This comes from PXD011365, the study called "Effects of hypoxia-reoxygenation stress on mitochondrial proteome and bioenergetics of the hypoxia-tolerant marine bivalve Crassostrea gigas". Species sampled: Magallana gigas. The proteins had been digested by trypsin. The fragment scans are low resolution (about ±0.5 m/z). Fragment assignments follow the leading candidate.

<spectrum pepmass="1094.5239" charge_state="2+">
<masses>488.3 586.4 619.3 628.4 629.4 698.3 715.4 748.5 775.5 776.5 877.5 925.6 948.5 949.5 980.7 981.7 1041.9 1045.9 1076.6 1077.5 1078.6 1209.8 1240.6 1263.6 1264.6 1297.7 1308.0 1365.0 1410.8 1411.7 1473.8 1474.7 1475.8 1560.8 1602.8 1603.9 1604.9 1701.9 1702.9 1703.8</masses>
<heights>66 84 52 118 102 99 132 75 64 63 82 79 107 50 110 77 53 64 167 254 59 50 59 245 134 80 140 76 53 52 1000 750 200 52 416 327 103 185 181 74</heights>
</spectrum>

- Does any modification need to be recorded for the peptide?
  The answer is yes: carbamidomethylation on C3.

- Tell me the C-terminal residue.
  It is arginine (R).

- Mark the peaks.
  * 488.3 = y4
* 619.3 = y5 +M
* 748.5 = y6 +E
* 877.5 = y7 +E
* 948.5 = y8 +A
* 1077.5 = y9 +E
* 1263.6 = y10 +W
* 1473.8 = y12 +PI
* 1602.8 = y13 +E
* 1701.9 = y14 +V
* 586.4 = b5
* 715.4 = b6 +E
* 925.6 = b8 +PI
* 1240.6 = b10 +WE
* 698.3 = b6-NH3
* 949.5 = y8 13C
* 1078.6 = y9 13C
* 1264.6 = y10 13C
* 1474.7 = y12 13C
* 1603.9 = y13 13C
* 1702.9 = y14 13C

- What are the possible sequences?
  1. LNC[+57.0215]VVEPIWEAEEMALER | 99%

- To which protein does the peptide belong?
  fatty acid amide hydrolase (A0A8W8MS98), residues 113 to 130 (not unique: other genes encoding it, 1).

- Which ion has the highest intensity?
  m/z 1473.8 is assigned as y12, that is, the last 12 residues (PIWEAEEMALER), charge 1+.

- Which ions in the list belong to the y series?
  y4, y5, y6, y7, y8, y9, y10, y12, y13 and y14.

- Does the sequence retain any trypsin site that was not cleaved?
  None.